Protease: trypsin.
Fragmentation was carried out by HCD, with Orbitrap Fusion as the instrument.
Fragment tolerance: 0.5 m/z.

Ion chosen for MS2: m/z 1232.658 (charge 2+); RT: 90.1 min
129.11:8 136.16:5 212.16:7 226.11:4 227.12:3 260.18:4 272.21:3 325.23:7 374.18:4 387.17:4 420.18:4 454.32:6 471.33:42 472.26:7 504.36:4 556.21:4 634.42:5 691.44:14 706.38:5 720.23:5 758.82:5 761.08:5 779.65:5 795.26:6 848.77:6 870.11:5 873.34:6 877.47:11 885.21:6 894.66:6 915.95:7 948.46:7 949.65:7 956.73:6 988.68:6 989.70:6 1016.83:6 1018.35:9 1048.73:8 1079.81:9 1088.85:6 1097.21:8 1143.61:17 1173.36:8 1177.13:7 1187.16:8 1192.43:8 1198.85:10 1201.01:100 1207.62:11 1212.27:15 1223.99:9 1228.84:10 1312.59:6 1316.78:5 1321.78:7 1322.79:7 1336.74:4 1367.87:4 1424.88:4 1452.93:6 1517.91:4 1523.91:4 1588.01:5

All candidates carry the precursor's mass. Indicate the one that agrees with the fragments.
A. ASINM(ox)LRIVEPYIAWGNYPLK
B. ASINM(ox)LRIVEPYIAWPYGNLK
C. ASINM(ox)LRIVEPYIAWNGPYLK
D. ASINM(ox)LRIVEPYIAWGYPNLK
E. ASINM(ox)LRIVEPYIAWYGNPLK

The peptide is ASINM(ox)LRIVEPYIAWGYPNLK (D).

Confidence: 99%
Assigned peaks:
129.11: y1-H2O
136.16: imm Y
260.18: y2
272.21: b3
374.18: y3
454.32: y4-NH3
471.33: y4
472.26: y4 13C
634.42: y5
691.44: y6
877.47: y7
948.46: y8
1097.21: y18++
1143.61: b10
1207.62: y10-NH3
1223.99: parent-H2O++
1321.78: y11
1322.79: y11 13C
1588.01: b14